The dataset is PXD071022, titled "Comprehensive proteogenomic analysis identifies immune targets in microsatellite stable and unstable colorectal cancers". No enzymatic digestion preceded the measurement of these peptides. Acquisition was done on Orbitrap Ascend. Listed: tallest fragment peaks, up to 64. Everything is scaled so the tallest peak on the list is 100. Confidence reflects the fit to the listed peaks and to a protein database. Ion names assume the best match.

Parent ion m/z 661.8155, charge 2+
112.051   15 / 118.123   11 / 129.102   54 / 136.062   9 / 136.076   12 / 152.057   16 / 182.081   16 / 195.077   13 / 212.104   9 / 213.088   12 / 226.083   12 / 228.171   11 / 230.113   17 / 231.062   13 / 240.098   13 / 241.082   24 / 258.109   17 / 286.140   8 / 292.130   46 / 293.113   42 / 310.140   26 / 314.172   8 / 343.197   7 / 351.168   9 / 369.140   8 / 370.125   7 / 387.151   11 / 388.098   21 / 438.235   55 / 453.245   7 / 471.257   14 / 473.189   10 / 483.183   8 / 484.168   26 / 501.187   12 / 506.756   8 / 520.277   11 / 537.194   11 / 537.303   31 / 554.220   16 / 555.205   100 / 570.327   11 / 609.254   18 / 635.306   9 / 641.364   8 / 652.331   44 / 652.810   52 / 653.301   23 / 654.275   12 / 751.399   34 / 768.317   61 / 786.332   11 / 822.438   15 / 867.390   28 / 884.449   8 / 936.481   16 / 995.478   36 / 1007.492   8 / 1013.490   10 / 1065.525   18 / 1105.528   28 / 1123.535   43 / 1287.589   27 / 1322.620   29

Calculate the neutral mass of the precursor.
(m/z − 1.00728) × 2 = 1321.616 Da.

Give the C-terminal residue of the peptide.
It is tyrosine (Y).

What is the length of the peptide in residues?
Peptide length = 11 residues.

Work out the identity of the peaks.
ion	m/z
imm. Y	136.076
y_1	182.081
int(VK)	228.171
a_2	230.113
b_2-H2O	240.098
b_2-NH3	241.082
b_2	258.109
int(AVD)	286.140
y_2-H2O	292.130
y_2-NH3	293.113
y_2	310.140
int(VDV)	314.172
int(DVK)	343.197
b_3-H2O	369.140
b_3-NH3	370.125
b_3	387.151
y_3	438.235
int(DVKQ)	471.257
b_4-H2O	483.183
b_4-NH3	484.168
y_4-NH3	520.277
y_4	537.303
b_5-H2O	554.220
b_5-NH3	555.205
y_5-NH3	635.306
y_5	652.331
prec-H2O++	652.810
prec-NH3++	653.301
b_6-NH3	654.275
y_6	751.399
b_7-H2O	768.317
b_7	786.332
y_7	822.438
b_8-H2O	867.390
y_8	936.481
b_9-H2O	995.478
b_9	1013.490
y_9	1065.525
b_10-H2O	1123.535
prec	1322.620

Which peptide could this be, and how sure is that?
QEENAVDVKQY (confidence 99%)

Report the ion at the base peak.
The ion b_5-NH3 gives the peak at m/z 555.205; it corresponds to the first 5 residues (QEENA), charge 1+ after loss of ammonia.